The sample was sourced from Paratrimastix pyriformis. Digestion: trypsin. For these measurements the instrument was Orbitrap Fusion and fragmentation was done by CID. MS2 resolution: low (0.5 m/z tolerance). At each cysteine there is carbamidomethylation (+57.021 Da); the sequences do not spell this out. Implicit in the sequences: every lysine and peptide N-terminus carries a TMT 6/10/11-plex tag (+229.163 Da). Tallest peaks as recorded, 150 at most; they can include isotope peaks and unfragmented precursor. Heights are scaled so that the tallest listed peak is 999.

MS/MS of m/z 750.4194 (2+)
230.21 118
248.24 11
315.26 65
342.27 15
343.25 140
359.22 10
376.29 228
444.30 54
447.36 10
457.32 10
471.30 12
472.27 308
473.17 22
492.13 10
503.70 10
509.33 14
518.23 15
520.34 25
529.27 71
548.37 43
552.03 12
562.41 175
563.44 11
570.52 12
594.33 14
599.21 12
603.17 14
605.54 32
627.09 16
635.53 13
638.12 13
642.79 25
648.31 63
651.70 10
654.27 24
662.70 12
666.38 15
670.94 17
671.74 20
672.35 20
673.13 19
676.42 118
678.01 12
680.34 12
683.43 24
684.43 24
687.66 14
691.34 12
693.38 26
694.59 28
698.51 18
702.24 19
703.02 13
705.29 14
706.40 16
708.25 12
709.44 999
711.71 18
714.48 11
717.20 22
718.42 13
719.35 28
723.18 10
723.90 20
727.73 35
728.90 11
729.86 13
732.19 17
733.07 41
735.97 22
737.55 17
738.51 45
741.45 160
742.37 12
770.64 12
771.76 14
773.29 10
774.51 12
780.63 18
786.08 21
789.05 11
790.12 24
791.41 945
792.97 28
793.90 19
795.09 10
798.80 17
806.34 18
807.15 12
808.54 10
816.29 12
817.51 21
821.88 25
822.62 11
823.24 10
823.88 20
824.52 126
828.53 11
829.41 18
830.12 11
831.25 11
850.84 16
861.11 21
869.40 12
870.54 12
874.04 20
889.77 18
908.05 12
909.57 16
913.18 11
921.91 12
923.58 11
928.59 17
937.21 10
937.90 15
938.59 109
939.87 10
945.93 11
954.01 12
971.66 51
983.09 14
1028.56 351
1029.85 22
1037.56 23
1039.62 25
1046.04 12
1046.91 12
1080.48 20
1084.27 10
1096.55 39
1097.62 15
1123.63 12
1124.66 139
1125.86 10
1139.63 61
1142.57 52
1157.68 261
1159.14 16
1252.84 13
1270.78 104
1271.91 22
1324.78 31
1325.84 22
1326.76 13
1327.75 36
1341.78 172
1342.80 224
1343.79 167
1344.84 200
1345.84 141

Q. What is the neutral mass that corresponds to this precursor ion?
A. 1498.824 Da = 2 × (m/z − 1.00728).

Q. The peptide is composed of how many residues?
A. Length: 8 residues.

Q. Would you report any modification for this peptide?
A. The answer is no.

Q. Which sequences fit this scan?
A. LEGFDFWK (99%)

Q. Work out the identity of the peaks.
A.
ion	m/z
y1 +K	376.29
y2 +W	562.41
y3 +F	709.44
y4 +D	824.52
y5 +F	971.66
y6 +G	1028.56
y7 +E	1157.68
b1 +L	343.25
b2 +E	472.27
b3 +G	529.27
b4 +F	676.42
b5 +D	791.41
b6 +F	938.59
b7 +W	1124.66
y7-H2O	1139.63
a1	315.26
a2	444.30
a7	1096.55
prec-H2O++	741.45
b2 isotope	473.17
y2 isotope	563.44
b7 isotope	1125.86

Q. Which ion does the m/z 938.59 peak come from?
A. mz=938.59; ion=b6; description=the first 6 residues (LEGFDF), charge 1+

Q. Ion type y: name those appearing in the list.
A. y1, y2, y3, y4, y5, y6 and y7.

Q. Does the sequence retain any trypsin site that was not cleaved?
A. Count: 0.

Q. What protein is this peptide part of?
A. tRNA-dihydrouridine(16/17) synthase [NAD(P)(+)] (PAPYR_6234, A0ABQ8UJJ8), residues 12 to 19.